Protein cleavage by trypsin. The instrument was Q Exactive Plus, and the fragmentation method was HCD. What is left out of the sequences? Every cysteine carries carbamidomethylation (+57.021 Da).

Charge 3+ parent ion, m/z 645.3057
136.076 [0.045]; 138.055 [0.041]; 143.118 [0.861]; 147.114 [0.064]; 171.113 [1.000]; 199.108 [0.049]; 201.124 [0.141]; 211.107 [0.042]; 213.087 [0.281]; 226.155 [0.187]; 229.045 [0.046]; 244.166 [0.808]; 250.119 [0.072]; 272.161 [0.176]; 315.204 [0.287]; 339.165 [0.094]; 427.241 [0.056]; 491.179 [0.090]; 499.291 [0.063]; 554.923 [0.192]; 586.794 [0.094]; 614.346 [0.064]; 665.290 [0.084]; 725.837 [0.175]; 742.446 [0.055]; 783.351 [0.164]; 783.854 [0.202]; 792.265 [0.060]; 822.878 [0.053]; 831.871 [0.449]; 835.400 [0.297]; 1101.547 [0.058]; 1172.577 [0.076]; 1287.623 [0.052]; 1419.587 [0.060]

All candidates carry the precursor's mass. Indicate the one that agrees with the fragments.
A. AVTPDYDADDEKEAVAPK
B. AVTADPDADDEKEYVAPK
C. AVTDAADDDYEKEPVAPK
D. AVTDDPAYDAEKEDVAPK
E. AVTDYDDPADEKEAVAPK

Select A (AVTPDYDADDEKEAVAPK).

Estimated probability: 0.99
Peak identities:
- 136.076: imm Y
- 143.118: a_2+
- 147.114: y_1+
- 171.113: b_2+
- 199.108: internal TP
- 201.124: internal VT
- 213.087: internal PD
- 226.155: y_2-H2O+
- 244.166: y_2+
- 272.161: b_3+
- 315.204: y_3+
- 427.241: y_8-H2O++
- 491.179: internal PDYD
- 554.923: y_15+++
- 586.794: y_11++
- 614.346: y_6+
- 725.837: y_13++
- 742.446: y_7+
- 783.351: y_14++
- 783.854: y_14++ iso1
- 822.878: y_15-H2O++
- 831.871: y_15++
- 1101.547: y_10+
- 1172.577: y_11+
- 1287.623: y_12+